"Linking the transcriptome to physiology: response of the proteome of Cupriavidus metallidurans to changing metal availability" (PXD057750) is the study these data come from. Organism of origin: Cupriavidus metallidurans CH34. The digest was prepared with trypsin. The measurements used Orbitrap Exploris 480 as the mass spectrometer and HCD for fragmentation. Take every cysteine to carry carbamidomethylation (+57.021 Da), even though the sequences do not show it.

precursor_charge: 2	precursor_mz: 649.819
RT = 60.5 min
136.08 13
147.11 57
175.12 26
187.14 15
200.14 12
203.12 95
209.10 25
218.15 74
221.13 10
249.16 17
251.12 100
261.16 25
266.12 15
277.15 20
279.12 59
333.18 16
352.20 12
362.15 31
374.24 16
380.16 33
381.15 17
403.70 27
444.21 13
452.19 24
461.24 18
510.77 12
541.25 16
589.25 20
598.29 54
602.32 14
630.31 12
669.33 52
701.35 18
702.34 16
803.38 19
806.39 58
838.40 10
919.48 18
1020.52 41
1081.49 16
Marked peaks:
y1: 147.11
y2: 218.15
y3: 333.18
y4: 461.24
y5: 598.29
y6: 669.33
y7: 806.39
y7(2+): 403.70
y8: 919.48
y9: 1020.52
y9(2+): 510.77
b2: 279.12
b3: 380.16
b5: 630.31
b6: 701.35
b7: 838.40
b9: 1081.49
b9(2+): 541.25
y2-H2O: 200.14
y4-NH3: 444.21
b3-H2O: 362.15
a2: 251.12
a5: 602.32
int. HA: 209.10
int. HQ: 266.12
int. TLH: 352.20
int. HQD: 381.15
int. AHQD: 452.19
Peptide: FMTLHAHQDAK
P(correct): 99%
Chemical formula: C57H87N17O16S
Calculated mass: 1297.6237 Da
Explained intensity: 75%
Taxon: Cupriavidus metallidurans
Observed mass: 1297.623 Da
Peptide ends: one end was not made by the enzyme
Order taken from the database: F1-M2